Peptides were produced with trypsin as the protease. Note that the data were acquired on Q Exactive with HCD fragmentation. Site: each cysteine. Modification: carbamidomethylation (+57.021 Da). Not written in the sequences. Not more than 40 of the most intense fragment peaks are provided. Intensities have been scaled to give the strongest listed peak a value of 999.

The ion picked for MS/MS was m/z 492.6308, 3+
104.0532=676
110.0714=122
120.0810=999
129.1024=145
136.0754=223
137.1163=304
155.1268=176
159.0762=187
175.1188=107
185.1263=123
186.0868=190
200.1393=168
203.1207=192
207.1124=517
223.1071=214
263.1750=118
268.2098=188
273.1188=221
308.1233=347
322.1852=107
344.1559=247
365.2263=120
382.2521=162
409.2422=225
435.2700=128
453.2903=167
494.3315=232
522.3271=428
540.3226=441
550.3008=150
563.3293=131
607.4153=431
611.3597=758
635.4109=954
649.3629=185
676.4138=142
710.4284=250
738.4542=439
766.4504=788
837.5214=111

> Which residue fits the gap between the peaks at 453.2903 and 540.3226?
The separation is 87.0323, consistent with serine (S) at residue mass 87.0320.

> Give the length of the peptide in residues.
It has 13 residues.

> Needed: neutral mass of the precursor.
1474.871 Da, the result of (m/z minus 1.00728) times 3.

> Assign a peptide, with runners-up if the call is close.
1. LR[+10.0083]EILMVASANIK[+8.0142], 0.99

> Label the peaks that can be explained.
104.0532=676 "immonium M"
110.0714=122 "none"
120.0810=999 "none"
129.1024=145 "none"
136.0754=223 "none"
137.1163=304 "y(1)-H2O"
155.1268=176 "y(1)"
159.0762=187 "int. AS"
175.1188=107 "none"
185.1263=123 "none"
186.0868=190 "int. AN"
200.1393=168 "none"
203.1207=192 "none"
207.1124=517 "none"
223.1071=214 "none"
263.1750=118 "b(2)-NH3"
268.2098=188 "y(2)"
273.1188=221 "int. SAN"
308.1233=347 "none"
322.1852=107 "none"
344.1559=247 "int. ASAN"
365.2263=120 "y(3)-NH3"
382.2521=162 "y(3)"
409.2422=225 "b(3)"
435.2700=128 "none"
453.2903=167 "y(4)"
494.3315=232 "a(4)"
522.3271=428 "b(4)"
540.3226=441 "y(5)"
550.3008=150 "none"
563.3293=131 "none"
607.4153=431 "a(5)"
611.3597=758 "y(6)"
635.4109=954 "b(5)"
649.3629=185 "none"
676.4138=142 "none"
710.4284=250 "y(7)"
738.4542=439 "a(6)"
766.4504=788 "b(6)"
837.5214=111 "none"

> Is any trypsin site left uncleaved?
There are none.

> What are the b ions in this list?
b3, b4, b5 and b6.

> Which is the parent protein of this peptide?
DNA-directed RNA polymerase I subunit RPA1 (POLR1A, O95602), residues 1248 to 1260.